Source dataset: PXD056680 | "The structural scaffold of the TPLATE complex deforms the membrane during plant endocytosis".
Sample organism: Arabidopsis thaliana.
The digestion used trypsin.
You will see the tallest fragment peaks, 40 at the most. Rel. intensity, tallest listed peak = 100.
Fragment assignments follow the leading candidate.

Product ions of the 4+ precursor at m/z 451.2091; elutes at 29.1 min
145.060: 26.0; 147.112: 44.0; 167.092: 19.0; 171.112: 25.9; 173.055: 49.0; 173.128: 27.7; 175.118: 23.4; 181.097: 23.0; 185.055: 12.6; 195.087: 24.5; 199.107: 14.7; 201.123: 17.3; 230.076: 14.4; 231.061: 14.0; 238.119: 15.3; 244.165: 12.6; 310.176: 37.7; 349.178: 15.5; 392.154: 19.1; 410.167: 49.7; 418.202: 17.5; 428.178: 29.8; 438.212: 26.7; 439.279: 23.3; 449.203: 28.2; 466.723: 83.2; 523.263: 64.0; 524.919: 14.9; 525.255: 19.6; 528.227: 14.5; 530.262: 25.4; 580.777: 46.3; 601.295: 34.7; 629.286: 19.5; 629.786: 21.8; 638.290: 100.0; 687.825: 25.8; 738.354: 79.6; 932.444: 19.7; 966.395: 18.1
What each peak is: 147.112 = y(1) +K | 310.176 = y(2) +Y | 530.262 = y(4) +GY | 601.295 = y(5) +A | 738.354 = y(6) +H | 438.212 = y(7)++ +H | 932.444 = y(8) +G | 466.723 = y(8)++ | 523.263 = y(9)++ +L | 349.178 = y(9)+++ | 580.777 = y(10)++ +D | 638.290 = y(11)++ +D | 687.825 = y(12)++ +V | 524.919 = y(14)+++ +PT | 173.055 = b(2) +DG | 230.076 = b(3) +G | 428.178 = b(5) +PT | 629.286 = y(11)-H2O++ | 410.167 = b(5)-H2O | 145.060 = a(2) | 167.092 = internal GH-CO | 171.112 = internal LG | 173.128 = internal TV-CO | 181.097 = internal PT-H2O | 195.087 = internal GH | 199.107 = internal PT | 201.123 = internal TV | 231.061 = internal DD | 528.227 = internal PTVDD | 525.255 = y(14)+++ isotope | 629.786 = y(11)-H2O++ isotope
Candidate: DGGPTVDDLGHHAGYYK [99%]
Molecular formula: C79H112N22O27
Intensity explained: 86%
Observed mass: 1800.807 Da
Termini: one end was not made by the enzyme